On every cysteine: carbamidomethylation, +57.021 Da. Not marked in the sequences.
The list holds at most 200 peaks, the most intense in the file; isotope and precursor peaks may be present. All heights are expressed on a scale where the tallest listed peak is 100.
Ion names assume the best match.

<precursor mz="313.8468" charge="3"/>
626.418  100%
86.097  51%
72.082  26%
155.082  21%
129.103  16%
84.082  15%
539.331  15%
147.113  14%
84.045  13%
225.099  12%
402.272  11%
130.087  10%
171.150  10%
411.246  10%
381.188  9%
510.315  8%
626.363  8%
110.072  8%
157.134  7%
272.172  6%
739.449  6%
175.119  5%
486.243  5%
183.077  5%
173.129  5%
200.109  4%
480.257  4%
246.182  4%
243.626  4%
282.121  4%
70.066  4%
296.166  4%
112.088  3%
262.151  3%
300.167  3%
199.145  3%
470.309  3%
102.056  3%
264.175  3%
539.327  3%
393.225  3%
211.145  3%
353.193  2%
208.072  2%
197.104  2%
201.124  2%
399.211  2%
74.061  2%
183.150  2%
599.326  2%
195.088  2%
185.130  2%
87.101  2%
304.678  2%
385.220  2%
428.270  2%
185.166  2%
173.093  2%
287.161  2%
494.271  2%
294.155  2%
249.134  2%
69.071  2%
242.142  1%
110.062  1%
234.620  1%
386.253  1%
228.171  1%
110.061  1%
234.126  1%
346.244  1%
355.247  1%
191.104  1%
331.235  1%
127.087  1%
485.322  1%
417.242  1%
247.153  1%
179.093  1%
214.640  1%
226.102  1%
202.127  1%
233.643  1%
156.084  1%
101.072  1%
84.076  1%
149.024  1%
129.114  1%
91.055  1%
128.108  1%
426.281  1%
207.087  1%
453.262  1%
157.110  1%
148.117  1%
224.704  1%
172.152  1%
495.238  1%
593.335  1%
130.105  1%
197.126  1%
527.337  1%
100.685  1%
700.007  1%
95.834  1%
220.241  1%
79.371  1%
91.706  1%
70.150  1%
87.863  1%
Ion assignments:
y1	147.113
y1++	74.061
y2	246.182
y3++	173.129
y4	402.272
y5	539.331
y6	626.363
y7	739.449
y7+++	247.153
y1-H2O	129.103
y1-NH3	130.087
y2-H2O	228.171
y6-H2O++	304.678
b2-H2O	183.077
a1	102.056
a2	173.093
SHG internal	282.121
HGV internal	294.155
SHGV internal	381.188
HGVV internal	393.225
imm. V	72.082
imm. E-H2O	84.045
imm. K-NH3	84.082
imm. L/I	86.097
imm. H	110.072
imm. L/I M+1	87.101
y1-H2O M+1	130.105
y1 M+1	148.117
Suggested sequence: EAISHGVVK 0.99
Formula: C41H70N12O13
Precursor error: +0.0 ppm
Explained intensity: 45%
Measured neutral mass: 938.519 Da
Residues the ladder does not order: E1-A2

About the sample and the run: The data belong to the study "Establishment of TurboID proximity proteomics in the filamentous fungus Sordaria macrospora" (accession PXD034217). The sample analysed here came from Sordaria macrospora. Conditions of this sample: material: mycelium; medium: Sordaria Westergaard's medium with 50 nM biotin and 40 mg/L arginine; time: 4 days growth; treatment: biotin boost 10 µM, 30 min; extract: biotin affinity purification (Strep-Tactin). The enzyme used for digestion was trypsin. Run on Q Exactive HF. Note that fragments of known charge are reported as if singly charged.